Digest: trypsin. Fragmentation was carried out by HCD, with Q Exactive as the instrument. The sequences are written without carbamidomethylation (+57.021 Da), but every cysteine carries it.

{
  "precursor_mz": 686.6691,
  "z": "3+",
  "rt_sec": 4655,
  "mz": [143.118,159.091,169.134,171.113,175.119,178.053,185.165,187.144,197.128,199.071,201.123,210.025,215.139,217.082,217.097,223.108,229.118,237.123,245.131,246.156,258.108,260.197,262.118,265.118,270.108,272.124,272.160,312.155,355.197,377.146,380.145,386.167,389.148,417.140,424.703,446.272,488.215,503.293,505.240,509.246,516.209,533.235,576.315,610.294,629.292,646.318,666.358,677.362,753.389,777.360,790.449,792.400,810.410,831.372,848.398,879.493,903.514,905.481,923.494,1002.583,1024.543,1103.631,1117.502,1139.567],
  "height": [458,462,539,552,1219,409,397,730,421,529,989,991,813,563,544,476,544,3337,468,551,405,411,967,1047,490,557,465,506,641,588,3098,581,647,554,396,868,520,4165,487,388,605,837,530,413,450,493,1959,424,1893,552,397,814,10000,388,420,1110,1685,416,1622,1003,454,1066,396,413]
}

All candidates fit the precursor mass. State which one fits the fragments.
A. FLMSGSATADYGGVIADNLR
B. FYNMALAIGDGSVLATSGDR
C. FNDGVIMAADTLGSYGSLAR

Pick C, FNDGVIMAADTLGSYGSLAR. How many b and y ions does each candidate match? 1 for A, 2 for B and 16 for C.

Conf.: 99%
Peaks accounted for: 810.410 = y8 | 503.293 = y5 | 666.358 = y6 | 753.389 = y7 | 923.494 = y9 | 175.119 = y1 | 201.123 = SL internal | 262.118 = b2 | 446.272 = y4 | 533.235 = b5 | 792.400 = y8-H2O | 215.139 = TL internal | 187.144 = TL-CO internal | 389.148 = MAAD internal | 516.209 = b5-NH3 | 377.146 = b3 | 386.167 = NDGV internal | 217.082 = DT internal | 272.124 = DGV internal | 417.140 = b4-NH3 | 777.360 = b7 | 171.113 = LG internal | 246.156 = y2 | 199.071 = DT-H2O internal | 646.318 = b6 | 505.240 = a5 | 245.131 = IM internal | 272.160 = TLG internal | 143.118 = LG-CO internal | 1024.543 = y10 | 629.292 = b6-NH3 | 197.128 = TL-H2O internal | 848.398 = b8 | 905.481 = y9-H2O | 1139.567 = y11 | 258.108 = AAD internal | 1117.502 = b11-H2O | 831.372 = b8-NH3